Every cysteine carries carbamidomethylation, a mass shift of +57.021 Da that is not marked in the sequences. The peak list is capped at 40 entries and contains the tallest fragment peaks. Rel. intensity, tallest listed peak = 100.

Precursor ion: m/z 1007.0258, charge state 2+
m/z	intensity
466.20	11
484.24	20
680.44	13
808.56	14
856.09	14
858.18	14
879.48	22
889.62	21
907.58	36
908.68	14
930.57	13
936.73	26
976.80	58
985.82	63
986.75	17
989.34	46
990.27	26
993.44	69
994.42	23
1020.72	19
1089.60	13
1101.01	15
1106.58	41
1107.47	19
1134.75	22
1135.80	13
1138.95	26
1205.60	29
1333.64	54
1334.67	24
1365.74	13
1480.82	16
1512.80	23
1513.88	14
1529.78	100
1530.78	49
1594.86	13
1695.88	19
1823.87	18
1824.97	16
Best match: RTLLFTFNVPGSGN(+0.98)TYPK [0.25]
Ion assignments:
- b(4)-H2O+, 466.20
- b(4)+, 484.24
- y(6)+, 680.44
- b(7)+, 879.48
- b(8)+, 993.44
- b(8)+ isotope, 994.42
- y(10)+, 1020.72
- y(11)+, 1134.75
- y(11)+ isotope, 1135.80
- b(12)+, 1333.64
- b(12)+ isotope, 1334.67
- y(13)-NH3+, 1365.74
- y(14)-NH3+, 1512.80
- y(14)-NH3+ isotope, 1513.88
- y(14)+, 1529.78
- y(14)+ isotope, 1530.78

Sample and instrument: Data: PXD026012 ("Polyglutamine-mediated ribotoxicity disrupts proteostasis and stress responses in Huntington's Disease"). The study covers Homo sapiens and Mus musculus. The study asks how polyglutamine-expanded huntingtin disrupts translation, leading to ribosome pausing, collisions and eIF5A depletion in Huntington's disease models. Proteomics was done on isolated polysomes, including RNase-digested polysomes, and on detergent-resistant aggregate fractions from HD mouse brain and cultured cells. Recorded for this sample: method: CID, ion trap MS/MS peak list (MaxQuant). The digestion used trypsin. MS2 resolution: low (0.5 m/z tolerance).